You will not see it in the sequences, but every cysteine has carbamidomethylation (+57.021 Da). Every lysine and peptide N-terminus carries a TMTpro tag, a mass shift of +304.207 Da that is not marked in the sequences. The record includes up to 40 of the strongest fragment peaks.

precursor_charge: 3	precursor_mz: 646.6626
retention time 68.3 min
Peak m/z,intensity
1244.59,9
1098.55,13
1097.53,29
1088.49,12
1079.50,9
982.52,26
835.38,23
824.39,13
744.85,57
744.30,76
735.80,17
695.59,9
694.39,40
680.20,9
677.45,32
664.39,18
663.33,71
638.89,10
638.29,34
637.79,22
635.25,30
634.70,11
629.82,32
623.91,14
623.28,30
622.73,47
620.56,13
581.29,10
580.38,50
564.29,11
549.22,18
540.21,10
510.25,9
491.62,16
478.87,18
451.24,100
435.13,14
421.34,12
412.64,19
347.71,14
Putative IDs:
  GDSVN[+0.9840]GFDFNEK: probable, 85%
  something unlisted: unlikely, 15%
PTMs: deamidation on N5
Formula: C73[13C]14H130N16[15N]4O29
Calculated monoisotopic mass: 1936.9664 Da
Backbone bonds with an ion: 8 of 11
Taxon: Streptomyces formicae
Order not fixed by the main ion series: G1-S3, N5-G6
Annotation: 347.71 [y3 2+]; 421.34 [y4 2+]; 451.24 [y1]; 478.87 [y5 2+]; 491.62 [b7 2+]; 540.21 [b8-H2O 2+]; 549.22 [b8 2+]; 564.29 [b3]; 580.38 [y2]; 581.29 [y2 iso1]; 622.73 [b9 2+]; 638.29 [y8 2+]; 663.33 [b4]; 664.39 [b4 iso1]; 680.20 [b10 2+]; 694.39 [y3]; 744.30 [b11 2+]; 824.39 [y4-NH3]; 835.38 [b6]; 982.52 [b7]; 1079.50 [b8-H2O]; 1097.53 [b8]; 1098.55 [b8 iso1]; 1244.59 [b9]

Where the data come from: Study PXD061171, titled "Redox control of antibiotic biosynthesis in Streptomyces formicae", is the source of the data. This sample is of Streptomyces formicae origin. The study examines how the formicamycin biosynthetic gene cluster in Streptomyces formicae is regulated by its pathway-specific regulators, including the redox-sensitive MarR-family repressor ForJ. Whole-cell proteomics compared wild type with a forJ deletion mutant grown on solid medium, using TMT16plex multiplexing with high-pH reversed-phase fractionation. Recorded for this sample: material: whole-cell biomass; medium: SFM agar; time: 5 days growth. The digesting enzyme was trypsin. Recorded with CID fragmentation (instrument: Orbitrap Eclipse). Fragment m/z values are accurate only to about 0.5.